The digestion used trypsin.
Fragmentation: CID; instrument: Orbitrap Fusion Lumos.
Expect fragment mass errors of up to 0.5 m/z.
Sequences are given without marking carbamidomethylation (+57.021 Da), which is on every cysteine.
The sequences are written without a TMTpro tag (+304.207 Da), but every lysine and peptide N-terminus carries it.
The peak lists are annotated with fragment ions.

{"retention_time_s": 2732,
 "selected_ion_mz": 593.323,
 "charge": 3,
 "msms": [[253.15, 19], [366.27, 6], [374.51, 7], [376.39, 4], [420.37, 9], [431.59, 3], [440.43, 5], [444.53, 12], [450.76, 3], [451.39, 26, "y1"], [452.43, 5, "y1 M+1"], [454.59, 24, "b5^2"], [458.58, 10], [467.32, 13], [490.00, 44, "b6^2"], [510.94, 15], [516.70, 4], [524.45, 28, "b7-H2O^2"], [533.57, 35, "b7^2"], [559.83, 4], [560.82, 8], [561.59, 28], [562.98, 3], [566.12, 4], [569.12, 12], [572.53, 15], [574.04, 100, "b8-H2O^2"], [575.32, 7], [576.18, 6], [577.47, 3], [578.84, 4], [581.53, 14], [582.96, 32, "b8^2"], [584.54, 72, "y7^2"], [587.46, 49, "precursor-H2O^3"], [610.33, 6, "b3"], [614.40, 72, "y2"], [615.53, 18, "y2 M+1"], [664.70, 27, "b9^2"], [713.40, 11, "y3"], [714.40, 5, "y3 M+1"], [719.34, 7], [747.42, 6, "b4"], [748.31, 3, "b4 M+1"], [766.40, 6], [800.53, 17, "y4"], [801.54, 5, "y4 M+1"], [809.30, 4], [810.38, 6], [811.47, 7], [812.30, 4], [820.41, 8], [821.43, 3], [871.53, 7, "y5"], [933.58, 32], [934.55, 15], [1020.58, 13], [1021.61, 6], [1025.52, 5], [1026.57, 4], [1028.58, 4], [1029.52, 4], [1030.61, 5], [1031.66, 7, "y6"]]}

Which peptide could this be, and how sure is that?
- SFAHCASVYK - firm, 99%